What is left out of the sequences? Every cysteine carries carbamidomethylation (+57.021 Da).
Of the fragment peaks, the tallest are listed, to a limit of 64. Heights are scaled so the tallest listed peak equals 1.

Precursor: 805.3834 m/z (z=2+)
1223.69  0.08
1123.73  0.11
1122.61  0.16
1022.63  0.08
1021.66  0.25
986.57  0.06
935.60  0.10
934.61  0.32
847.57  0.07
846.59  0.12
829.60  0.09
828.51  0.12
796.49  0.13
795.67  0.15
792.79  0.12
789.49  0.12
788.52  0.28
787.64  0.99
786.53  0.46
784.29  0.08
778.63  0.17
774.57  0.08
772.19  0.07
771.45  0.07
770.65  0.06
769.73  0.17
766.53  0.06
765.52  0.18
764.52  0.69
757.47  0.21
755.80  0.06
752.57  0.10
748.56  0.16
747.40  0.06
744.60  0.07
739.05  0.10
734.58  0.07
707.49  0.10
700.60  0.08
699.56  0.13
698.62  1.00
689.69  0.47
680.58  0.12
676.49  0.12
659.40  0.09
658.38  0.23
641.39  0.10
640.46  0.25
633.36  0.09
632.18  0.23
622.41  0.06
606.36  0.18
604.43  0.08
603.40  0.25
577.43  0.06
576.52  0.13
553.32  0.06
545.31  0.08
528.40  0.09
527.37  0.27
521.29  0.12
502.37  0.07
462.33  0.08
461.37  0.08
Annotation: 462.33 -> y4, 502.37 -> y11-H2O 2+, 606.36 -> y6, 658.38 -> b7-H2O, 676.49 -> b7, 698.62 -> y15 2+, 707.49 -> y7, 747.40 -> y8-NH3, 764.52 -> y8, 765.52 -> y8 isotope, 828.51 -> b9-H2O, 846.59 -> b9, 847.57 -> b9 isotope, 934.61 -> y10, 935.60 -> y10 isotope, 986.57 -> b11-H2O, 1021.66 -> y11, 1022.63 -> y11 isotope, 1122.61 -> y12, 1123.73 -> y12 isotope, 1223.69 -> y13
Best hit: DVN(deam)GTTSGIGTGSSVEK (0.90)
Modified residues: deamidation on N3
Elemental formula: C64H108N18O30
Theoretical neutral mass: 1608.7479 Da
Matched intensity: 38%
Source protein: Sodium channel protein type 1 subunit alpha (Scn1a, A2APX8)
Residues: 1078-1094
Organism: Mus musculus
Measured neutral mass: 1608.752 Da
Order taken from the database: D1-V2, N3-G4, G8-I9, G12-S13, S14-K17

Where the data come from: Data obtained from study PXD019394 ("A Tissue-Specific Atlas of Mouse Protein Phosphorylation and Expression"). The sample analysed here came from Mus musculus. Sample conditions: run type: fraction series; material: brain; extract: whole proteome, in-gel tryptic digest; fraction: 2. For digestion, trypsin was used. Acquired on LTQ Orbitrap with CID. Fragment m/z values are accurate only to about 0.5.